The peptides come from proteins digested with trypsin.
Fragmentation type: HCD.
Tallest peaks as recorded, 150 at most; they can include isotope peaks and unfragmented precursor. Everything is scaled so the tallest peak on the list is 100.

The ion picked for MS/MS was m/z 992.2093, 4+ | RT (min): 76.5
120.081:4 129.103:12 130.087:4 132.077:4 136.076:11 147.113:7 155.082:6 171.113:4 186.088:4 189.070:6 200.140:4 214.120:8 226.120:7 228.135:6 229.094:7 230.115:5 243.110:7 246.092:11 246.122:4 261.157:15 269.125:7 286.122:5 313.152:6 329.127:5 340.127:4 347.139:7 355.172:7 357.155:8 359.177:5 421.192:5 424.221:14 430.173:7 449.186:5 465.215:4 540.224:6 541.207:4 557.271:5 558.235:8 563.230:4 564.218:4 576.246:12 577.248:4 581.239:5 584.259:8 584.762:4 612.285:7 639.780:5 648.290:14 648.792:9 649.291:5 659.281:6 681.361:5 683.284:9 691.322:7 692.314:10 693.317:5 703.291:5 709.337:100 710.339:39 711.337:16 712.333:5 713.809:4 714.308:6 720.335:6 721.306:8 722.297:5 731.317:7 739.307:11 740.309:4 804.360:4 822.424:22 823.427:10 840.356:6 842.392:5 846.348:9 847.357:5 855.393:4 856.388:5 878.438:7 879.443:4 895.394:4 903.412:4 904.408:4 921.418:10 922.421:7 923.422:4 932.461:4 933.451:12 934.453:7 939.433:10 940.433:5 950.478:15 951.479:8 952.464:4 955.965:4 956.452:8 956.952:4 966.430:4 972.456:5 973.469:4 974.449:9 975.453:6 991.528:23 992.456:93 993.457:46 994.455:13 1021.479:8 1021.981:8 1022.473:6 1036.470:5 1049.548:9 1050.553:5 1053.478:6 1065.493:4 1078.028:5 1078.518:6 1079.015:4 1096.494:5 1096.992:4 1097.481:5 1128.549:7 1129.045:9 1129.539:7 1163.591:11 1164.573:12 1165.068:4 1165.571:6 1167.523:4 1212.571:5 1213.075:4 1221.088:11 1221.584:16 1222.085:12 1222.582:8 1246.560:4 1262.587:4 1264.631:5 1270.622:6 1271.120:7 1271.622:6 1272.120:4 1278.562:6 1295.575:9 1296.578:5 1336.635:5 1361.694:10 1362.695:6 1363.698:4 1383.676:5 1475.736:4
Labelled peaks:
147.11  y1 +K
261.16  y2 +N
424.22  y3 +Y
612.29  y5 +GM
709.34  y6 +P
355.17  y6 2+
822.42  y7 +L
950.48  y8 +Q
1049.55  y9 +V
1163.59  y10 +N
1264.63  y11 +T
1361.69  y12 +P
1475.74  y13 +N
842.39  y15 2+ +AD(+21.98)
955.97  y17 2+ +NI
1021.48  y18 2+ +M
1078.03  y19 2+ +L
1128.55  y20 2+ +T
1221.09  y22 2+ +NA
1270.62  y23 2+ +V
189.07  b2 +MG
246.09  b3 +G
347.14  b4 +T
576.25  b6 +TQ
739.31  b7 +Y
840.36  b8 +T
939.43  b9 +V
1053.48  b10 +N
1167.52  b11 +N
1295.58  b12 +Q
129.10  y1-H2O
130.09  y1-NH3
692.31  y6-NH3
933.45  y8-NH3
1212.57  y22-NH3 2+
329.13  b4-H2O
430.17  b5-H2O
558.24  b6-H2O
721.31  b7-H2O
921.42  b9-H2O
155.08  int(PG)
186.09  int(NA)
200.14  int(NI-CO)
214.12  int(VN)
228.14  int(NI)
229.09  int(NN)
230.12  int(TQ)
243.11  int(NQ)
286.12  int(PGM)
313.15  int(NPT)
357.16  int(NNQ)
359.18  int(QMV)
449.19  int(PGMY)
563.23  int(PGMYN)
136.08  Imm-Y
577.25  b6 M+1
693.32  y6-NH3 M+1
710.34  y6 M+1
711.34  y6 M+2
740.31  b7 M+1
823.43  y7 M+1
922.42  b9-H2O M+1
923.42  b9-H2O M+2
934.45  y8-NH3 M+1
940.43  b9 M+1
951.48  y8 M+1
1021.98  y18 2+ M+1
1050.55  y9 M+1
1129.05  y20 2+ M+1
1129.54  y20 2+ M+2
1213.08  y22-NH3 2+ M+1
1221.58  y22 2+ M+1
1222.09  y22 2+ M+2
1222.58  y22 2+ M+3
1271.12  y23 2+ M+1
1271.62  y23 2+ M+2
1272.12  y23 2+ M+3
1296.58  b12 M+1
1362.70  y12 M+1
1363.70  y12 M+2
Rank 1: MGGTTQYTVNNQMVNATLMNIADNPTNVQLPGMYNK with a sodium ion in place of a proton (+21.982 Da) (unlocalised)
Probability correct: 0.90
Neutral mass: 3964.808 Da